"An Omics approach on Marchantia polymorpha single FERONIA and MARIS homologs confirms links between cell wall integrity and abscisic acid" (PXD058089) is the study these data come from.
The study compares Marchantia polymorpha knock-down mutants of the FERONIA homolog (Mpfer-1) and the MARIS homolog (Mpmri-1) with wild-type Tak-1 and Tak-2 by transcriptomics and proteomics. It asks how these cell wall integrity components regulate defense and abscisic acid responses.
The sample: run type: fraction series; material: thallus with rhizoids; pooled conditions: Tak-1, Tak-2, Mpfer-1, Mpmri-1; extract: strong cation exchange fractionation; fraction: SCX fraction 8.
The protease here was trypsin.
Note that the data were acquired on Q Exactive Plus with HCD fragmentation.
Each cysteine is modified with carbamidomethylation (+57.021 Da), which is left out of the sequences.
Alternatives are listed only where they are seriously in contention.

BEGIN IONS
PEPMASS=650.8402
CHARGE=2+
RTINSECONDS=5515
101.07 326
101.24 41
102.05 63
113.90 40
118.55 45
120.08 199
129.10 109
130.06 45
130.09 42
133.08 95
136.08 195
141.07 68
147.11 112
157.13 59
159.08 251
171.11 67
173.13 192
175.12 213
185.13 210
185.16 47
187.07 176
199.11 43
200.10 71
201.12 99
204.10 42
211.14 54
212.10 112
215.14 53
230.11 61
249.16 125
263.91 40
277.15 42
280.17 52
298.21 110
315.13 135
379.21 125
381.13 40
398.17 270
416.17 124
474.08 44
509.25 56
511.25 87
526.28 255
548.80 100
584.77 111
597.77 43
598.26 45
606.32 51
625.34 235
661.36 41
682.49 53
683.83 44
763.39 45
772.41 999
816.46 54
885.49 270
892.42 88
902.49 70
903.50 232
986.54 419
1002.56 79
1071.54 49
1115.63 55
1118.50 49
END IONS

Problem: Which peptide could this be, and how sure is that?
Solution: DAQTIFVFGFR [99%]

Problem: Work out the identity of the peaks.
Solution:
imm(Q)	101.07
imm(F)	120.08
a2	159.08
y1	175.12
b2	187.07
int. AQ	200.10
int. QT-18	212.10
int. TI	215.14
int. QT	230.11
b3	315.13
y3	379.21
b4-18	398.17
b4	416.17
b5-18	511.25
y4	526.28
y9-18^2+	548.80
y5	625.34
y6	772.41
y7	885.49
y8	986.54

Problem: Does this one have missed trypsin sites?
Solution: Zero missed sites.

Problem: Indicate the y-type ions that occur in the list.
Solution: y1, y3, y4, y5, y6, y7 and y8.